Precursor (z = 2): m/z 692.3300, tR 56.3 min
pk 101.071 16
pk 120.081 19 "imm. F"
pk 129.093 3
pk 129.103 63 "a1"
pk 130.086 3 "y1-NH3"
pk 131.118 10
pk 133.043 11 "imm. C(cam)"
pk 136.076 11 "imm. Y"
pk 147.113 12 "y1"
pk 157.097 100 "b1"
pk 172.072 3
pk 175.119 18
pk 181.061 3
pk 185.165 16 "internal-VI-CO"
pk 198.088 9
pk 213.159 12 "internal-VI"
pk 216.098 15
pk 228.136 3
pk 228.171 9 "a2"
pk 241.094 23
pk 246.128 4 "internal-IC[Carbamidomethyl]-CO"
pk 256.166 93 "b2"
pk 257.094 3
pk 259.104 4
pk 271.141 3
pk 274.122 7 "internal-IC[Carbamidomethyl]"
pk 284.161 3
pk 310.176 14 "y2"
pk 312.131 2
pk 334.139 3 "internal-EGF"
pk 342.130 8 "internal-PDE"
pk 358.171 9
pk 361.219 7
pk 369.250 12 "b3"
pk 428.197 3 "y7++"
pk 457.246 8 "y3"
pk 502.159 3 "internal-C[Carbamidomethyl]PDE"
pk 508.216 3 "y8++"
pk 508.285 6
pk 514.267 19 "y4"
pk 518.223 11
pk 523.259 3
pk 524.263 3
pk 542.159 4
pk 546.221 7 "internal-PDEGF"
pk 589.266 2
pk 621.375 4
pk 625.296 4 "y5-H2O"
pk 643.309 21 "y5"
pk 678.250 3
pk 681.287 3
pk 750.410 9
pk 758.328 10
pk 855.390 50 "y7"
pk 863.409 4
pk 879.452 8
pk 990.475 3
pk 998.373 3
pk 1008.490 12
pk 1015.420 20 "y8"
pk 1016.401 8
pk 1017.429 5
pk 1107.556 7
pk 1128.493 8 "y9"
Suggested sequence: [Carbamyl]-LVIC[Carbamidomethyl]PDEGFYK
Confidence: very likely
Modified residues: carbamylation on the N-terminus and carbamidomethylation on C4 | Formula: C63H94N14O19S | Calculated monoisotopic mass: 1382.6540 Da | Precursor error: -6.2 ppm | Share of listed intensity explained: 69% | Bond coverage: 9 of 10 | Protein: NEDD8-conjugating enzyme Ubc12 (UBE2M, P61081) | Observed mass: 1382.645 Da | Order not fixed by the main ion series: P5-D6

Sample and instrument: The sample was sourced from Homo sapiens. Sample conditions: material: lung tissue; clinical group: lung squamous cell carcinoma tumor; method: label-free LC-MS/MS, Q Exactive, basic reversed-phase fractionation; fraction: bRPLC fraction 04. Digestion protease: trypsin. Method used for fragmentation: HCD.